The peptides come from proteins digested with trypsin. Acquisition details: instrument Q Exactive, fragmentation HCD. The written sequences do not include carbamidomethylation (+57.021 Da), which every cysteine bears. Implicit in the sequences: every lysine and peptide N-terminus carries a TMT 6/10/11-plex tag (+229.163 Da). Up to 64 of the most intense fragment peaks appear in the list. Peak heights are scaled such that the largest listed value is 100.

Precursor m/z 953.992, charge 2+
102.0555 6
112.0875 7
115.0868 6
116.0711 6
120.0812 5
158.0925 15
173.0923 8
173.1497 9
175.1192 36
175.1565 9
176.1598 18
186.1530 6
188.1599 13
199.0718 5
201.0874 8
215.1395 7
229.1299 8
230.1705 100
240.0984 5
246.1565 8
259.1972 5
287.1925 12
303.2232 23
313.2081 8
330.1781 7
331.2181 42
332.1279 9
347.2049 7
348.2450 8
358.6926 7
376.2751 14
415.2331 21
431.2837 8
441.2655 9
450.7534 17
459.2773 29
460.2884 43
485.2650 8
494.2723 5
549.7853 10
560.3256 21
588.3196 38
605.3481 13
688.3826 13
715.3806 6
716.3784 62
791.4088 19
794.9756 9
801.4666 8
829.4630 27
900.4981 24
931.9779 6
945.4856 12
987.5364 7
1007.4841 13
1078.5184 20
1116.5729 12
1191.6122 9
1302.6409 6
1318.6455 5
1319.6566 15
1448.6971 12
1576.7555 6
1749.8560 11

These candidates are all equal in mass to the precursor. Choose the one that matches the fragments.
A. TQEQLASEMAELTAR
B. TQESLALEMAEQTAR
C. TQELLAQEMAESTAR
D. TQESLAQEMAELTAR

Choice A (TQEQLASEMAELTAR). A count of matched b and y ions gives 20 for A, 9 for B, 9 for C and 14 for D.

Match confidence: 99%
Assigned peaks: imm. E = 102.0555; imm. R-NH3 = 112.0875; y1-NH3 = 158.0925; int. TA = 173.0923; y1 = 175.1192; int. AE = 201.0874; int. LT = 215.1395; y2-NH3 = 229.1299; intact tag = 230.1705; y2 = 246.1565; a1 = 303.2232; y3-NH3 = 330.1781; b1 = 331.2181; int. EMA = 332.1279; y3 = 347.2049; a2 = 431.2837; b2-H2O = 441.2655; b2 = 459.2773; y4 = 460.2884; a3 = 560.3256; b3 = 588.3196; a4 = 688.3826; b4 = 716.3784; y7 = 791.4088; a5 = 801.4666; b5 = 829.4630; b6 = 900.4981; prec-NH3++ = 945.4856; b7 = 987.5364; y9 = 1007.4841; y10 = 1078.5184; b8 = 1116.5729; y11 = 1191.6122; y12-NH3 = 1302.6409; b10 = 1318.6455; y12 = 1319.6566; y13 = 1448.6971; y14 = 1576.7555